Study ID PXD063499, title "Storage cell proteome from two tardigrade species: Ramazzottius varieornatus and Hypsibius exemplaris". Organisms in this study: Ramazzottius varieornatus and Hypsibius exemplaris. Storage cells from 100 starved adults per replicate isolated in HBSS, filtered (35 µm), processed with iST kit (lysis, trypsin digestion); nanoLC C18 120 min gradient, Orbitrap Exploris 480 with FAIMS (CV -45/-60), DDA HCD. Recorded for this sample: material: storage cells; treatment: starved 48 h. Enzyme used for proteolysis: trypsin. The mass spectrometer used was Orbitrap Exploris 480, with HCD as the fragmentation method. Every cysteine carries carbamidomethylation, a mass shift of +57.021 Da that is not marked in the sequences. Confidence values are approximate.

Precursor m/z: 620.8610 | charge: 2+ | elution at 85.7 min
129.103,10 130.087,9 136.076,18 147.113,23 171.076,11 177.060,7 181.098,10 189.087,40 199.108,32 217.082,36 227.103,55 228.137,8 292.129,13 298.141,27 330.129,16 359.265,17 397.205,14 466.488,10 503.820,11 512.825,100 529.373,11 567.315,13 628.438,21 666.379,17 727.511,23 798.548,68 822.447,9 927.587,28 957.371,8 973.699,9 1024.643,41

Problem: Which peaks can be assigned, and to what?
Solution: 129.103 y1-H2O | 130.087 y1-NH3 | 147.113 y1 | 189.087 a2 | 199.108 internal EP-CO | 217.082 b2 | 227.103 internal EP | 298.141 internal PEA | 359.265 y3 | 503.820 y10-H2O++ | 512.825 y10++ | 529.373 y5 | 567.315 internal PEAVVA | 628.438 y6 | 727.511 y7 | 798.548 y8 | 927.587 y9 | 1024.643 y10

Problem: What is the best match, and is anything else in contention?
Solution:
* SEPEAVVAVLVK	confident, 99%

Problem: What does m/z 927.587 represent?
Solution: That's y9 at m/z 927.587, in other words the last 9 residues (EAVVAVLVK), charge 1+.

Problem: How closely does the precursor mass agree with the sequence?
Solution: The m/z should be 620.8610 in theory, so the error is 0.0 ppm.

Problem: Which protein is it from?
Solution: Uncharacterized protein (BV898_06842, A0A1W0WVI5, Hypsibius exemplaris), residues 774 to 785.

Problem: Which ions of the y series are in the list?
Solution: y1, y3, y5, y6, y7, y8, y9 and y10.